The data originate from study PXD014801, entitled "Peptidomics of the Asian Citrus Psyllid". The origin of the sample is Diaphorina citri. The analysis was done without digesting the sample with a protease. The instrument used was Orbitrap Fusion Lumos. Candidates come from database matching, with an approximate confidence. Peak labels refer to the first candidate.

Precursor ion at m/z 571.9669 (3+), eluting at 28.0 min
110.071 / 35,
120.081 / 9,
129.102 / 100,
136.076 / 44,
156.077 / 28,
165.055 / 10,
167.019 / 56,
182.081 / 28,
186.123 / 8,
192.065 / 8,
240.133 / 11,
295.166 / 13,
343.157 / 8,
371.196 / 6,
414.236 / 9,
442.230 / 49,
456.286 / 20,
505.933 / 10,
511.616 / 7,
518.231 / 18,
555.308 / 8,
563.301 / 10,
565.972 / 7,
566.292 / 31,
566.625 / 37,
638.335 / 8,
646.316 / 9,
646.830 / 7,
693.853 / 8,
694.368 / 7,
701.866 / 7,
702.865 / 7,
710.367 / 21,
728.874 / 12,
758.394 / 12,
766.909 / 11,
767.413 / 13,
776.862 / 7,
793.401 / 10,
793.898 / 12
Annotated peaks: 182.081 -> y1 +Y | 295.166 -> y2 +L | 728.874 -> y11 2+ | 793.401 -> y12 2+ +E | 646.316 -> b10 2+ | 710.367 -> b11 2+ +K | 766.909 -> b12 2+ +L | 646.830 -> y10-NH3 2+ | 240.133 -> b2-H2O | 701.866 -> b11-NH3 2+ | 758.394 -> b12-NH3 2+ | 565.972 -> prec-H2O 3+ | 566.292 -> prec-NH3 3+ | 120.081 -> Imm-F | 136.076 -> Imm-Y | 566.625 -> prec-NH3 3+ isotope | 767.413 -> b12 2+ isotope | 793.898 -> y12 2+ isotope
Best match: KEFKEKEEWGKLY
Match confidence: very likely
Elemental formula: C81H120N18O23
Precursor error: +0.9 ppm
Share of listed intensity explained: 41%
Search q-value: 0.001
Source protein: Cytochrome b-c1 complex subunit 7 (LOC103521458, A0A1S3DMZ0)
Observed mass: 1712.879 Da
Order not shown by the fragments: F3-G10